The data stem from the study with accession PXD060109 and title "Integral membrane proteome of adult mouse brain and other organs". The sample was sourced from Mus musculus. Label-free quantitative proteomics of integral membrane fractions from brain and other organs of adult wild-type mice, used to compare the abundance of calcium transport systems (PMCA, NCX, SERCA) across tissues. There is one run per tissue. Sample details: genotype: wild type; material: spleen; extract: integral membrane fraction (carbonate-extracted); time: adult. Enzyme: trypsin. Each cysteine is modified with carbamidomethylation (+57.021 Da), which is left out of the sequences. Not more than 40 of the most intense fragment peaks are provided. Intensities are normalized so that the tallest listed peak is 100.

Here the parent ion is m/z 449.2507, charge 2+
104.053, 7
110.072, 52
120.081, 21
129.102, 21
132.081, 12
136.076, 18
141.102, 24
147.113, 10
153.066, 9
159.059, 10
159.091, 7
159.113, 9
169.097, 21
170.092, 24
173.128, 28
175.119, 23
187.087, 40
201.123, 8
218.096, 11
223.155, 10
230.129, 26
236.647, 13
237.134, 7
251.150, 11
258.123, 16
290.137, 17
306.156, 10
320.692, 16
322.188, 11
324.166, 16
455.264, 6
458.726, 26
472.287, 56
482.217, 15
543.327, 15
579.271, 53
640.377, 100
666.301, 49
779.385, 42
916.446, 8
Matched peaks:
| m/z | ion |
|---|---|
| 159.091 | imm(W) |
| 175.119 | y1 |
| 230.129 | a2 |
| 236.647 | y4++ |
| 258.123 | b2 |
| 320.692 | y6++ |
| 455.264 | y4-NH3 |
| 472.287 | y4 |
| 543.327 | y5 |
| 640.377 | y6 |
Rank 1: AWPAPSLR
Confidence: 0.99
Chemical formula: C42H64N12O10 | Error: +0.0 ppm | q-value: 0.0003 | Measured neutral mass: 896.487 Da
Apparently also in the isolation window: NMSVHLSPCFR, 3+, precursor 449.88. Ions: y2 322.188, y3 482.217, y4 579.271, y5 666.301, y6 779.385, y7 916.446